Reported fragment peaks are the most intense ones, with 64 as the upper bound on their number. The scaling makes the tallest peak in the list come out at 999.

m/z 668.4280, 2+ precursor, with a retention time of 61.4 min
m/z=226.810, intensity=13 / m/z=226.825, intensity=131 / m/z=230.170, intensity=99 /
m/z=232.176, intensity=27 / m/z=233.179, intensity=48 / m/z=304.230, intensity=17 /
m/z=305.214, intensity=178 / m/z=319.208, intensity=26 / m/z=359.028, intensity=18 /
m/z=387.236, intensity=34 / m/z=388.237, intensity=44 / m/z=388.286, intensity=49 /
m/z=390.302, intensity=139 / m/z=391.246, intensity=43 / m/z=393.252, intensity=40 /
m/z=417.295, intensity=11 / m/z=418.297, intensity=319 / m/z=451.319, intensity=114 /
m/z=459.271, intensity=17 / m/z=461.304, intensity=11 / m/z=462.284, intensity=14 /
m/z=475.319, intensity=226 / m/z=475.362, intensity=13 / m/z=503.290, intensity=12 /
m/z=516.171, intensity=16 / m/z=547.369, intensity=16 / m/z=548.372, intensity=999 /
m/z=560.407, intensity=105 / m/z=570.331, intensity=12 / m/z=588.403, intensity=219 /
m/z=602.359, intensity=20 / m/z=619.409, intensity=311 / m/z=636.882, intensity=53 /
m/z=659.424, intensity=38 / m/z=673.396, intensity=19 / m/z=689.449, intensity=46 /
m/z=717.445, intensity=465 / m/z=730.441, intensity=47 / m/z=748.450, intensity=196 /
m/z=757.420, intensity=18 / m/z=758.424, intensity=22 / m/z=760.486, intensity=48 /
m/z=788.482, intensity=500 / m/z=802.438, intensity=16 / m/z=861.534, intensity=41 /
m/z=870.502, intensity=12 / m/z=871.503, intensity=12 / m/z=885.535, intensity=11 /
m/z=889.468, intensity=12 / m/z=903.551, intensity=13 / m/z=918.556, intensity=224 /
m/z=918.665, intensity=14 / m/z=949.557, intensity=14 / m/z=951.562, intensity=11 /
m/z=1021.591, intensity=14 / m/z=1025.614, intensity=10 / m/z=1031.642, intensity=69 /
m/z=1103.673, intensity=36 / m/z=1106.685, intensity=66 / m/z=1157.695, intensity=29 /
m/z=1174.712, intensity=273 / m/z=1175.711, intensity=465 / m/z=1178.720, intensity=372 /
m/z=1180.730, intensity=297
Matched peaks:
451.319,y1+
548.372,y2+
619.409,y3+
748.450,y4+
861.534,y5+
918.556,y6+
418.297,b1+
475.319,b2+
588.403,b3+
717.445,b4+
788.482,b5+
885.535,b6+
730.441,y4-H2O+
390.302,a1+
560.407,a3+
689.449,a4+
760.486,a5+
659.424,precursor-H2O++
305.214,cleaved tag
Ranking: {"(+304.21)-LGIEAPK(+304.21)": "near certain"}
PTMs: a TMTpro tag on the N-terminus and a TMTpro tag on K7 | Monoisotopic mass: 1334.8419 Da | Mass error: -0.3 ppm | Matched intensity: 62% | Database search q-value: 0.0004 | Organism: Bdellovibrio bacteriovorus | Observed mass: 1334.841 Da | Residues the ladder does not order: none

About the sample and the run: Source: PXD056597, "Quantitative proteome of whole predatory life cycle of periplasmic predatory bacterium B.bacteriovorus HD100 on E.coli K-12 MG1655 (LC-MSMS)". The biological source of the sample is Bdellovibrio bacteriovorus HD100. Sample details: strain: HD100 and K-12 MG1655; material: cell pellet; genotype: wild type; medium: Ca/HEPES buffer. Peptides were produced with trypsin as the protease. Spectra from Orbitrap Fusion Lumos.